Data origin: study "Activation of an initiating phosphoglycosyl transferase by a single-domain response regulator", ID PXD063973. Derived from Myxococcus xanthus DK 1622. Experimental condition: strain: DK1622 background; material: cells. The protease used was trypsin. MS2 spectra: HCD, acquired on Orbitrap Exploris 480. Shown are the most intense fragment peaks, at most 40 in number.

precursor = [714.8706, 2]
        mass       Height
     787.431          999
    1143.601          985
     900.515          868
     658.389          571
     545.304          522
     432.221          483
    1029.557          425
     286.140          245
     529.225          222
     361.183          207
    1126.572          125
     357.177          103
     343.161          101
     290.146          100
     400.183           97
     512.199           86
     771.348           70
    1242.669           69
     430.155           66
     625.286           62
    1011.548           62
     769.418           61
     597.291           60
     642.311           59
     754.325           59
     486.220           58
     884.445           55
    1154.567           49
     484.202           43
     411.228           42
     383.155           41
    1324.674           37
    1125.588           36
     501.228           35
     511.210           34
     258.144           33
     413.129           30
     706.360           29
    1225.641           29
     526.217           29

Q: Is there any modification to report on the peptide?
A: None.

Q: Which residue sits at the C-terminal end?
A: Residue: arginine (R).

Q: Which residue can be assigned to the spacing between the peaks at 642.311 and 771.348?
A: The separation is 129.037, consistent with glutamate (E) at residue mass 129.043.

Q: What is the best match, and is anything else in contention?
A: DAVNELEILAADR
ID confidence: 99%

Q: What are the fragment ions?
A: a3 = 258.144, b3 = 286.140, y2 = 290.146, VNE internal = 343.161, NEL internal = 357.177, y3 = 361.183, b4-NH3 = 383.155, b4 = 400.183, y4 = 432.221, NELE internal = 486.220, a5 = 501.228, b5-H2O = 511.210, b5-NH3 = 512.199, b5 = 529.225, y5 = 545.304, b6-NH3 = 625.286, b6 = 642.311, y6 = 658.389, precursor-NH3(2+) = 706.360, b7-NH3 = 754.325, y7-H2O = 769.418, b7 = 771.348, y7 = 787.431, y8 = 900.515, y9-H2O = 1011.548, y9 = 1029.557, y10-H2O = 1125.588, y10-NH3 = 1126.572, y10 = 1143.601, y11-NH3 = 1225.641, y11 = 1242.669

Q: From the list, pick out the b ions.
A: b3, b4, b5, b6 and b7.

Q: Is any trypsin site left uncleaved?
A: No missed cleavages.